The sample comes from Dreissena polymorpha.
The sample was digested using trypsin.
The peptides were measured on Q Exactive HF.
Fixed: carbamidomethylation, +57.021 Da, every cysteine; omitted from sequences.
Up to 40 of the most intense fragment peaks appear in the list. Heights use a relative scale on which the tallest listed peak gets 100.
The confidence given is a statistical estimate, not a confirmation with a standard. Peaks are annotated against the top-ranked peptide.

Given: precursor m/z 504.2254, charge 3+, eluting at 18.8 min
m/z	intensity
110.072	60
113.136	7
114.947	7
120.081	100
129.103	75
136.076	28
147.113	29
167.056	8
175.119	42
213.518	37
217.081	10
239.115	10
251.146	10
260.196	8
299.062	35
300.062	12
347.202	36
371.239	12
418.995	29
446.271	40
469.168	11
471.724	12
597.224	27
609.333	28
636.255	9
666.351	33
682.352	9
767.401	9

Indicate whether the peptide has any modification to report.
Yes. Modification(s): oxidation on M6.

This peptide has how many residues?
13 residues in total.

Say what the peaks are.
175.119 -> y1, 347.202 -> y3, 446.271 -> y4, 609.333 -> y5, 666.351 -> y6, 767.401 -> y7, 239.115 -> b2, 469.168 -> b4, 597.224 -> b5, 217.081 -> internal TD, 110.072 -> immonium H, 136.076 -> immonium Y

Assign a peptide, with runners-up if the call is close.
HTDDQM(+15.99)TGYVATR [0.99]

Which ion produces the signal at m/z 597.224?
Peak m/z 597.224 -> b5: the first 5 residues (HTDDQ), charge 1+.

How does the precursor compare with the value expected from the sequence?
The error is +1.7 ppm relative to the theoretical m/z of 504.2245.

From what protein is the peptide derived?
mitogen-activated protein kinase (DPMN_122133, A0A9D4JU70), residues 177 to 189; number of other genes with the same peptide: 1.

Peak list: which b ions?
b2, b4 and b5.